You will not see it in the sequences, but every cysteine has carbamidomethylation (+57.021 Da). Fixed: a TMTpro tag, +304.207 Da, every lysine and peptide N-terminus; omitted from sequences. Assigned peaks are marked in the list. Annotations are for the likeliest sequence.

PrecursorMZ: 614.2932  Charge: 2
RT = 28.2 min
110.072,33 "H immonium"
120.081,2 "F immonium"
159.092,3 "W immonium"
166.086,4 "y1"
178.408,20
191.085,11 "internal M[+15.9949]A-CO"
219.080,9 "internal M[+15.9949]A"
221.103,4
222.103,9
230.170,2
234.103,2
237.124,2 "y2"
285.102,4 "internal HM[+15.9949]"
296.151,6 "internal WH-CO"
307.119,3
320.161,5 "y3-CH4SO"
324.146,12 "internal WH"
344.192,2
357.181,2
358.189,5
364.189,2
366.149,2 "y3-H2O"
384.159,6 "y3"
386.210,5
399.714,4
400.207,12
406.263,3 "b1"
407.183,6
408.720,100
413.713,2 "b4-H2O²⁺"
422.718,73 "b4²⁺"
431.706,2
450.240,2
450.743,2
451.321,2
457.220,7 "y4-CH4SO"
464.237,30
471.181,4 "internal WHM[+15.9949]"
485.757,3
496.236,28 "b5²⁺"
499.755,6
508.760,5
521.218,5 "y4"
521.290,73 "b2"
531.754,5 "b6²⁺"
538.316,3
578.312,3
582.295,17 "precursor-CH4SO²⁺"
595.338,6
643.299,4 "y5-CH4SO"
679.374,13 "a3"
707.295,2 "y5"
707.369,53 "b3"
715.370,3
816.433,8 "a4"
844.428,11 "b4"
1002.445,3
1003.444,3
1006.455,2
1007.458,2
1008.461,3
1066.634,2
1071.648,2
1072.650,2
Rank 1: TDWHM[+15.9949]AF
ID confidence: firm
Formula: C50[13C]7H79N11[15N]2O15S; Intensity explained: 61%; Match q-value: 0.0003; Taxon: Homo sapiens; Neutral mass: 1226.572 Da; Specificity: one end was not made by the enzyme

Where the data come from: Organism: Homo sapiens. The sample: strain: HCT116; material: cell lysate; extract: soluble fraction after 48-58 °C heat gradient; multiplexed treatments: water control, O-acetyl-ADP-ribose, ADP-ribose, nicotinamide, NAD, AMP (1 mM each). Cleavage enzyme: trypsin. Data were collected with HCD fragmentation on Orbitrap Fusion Lumos.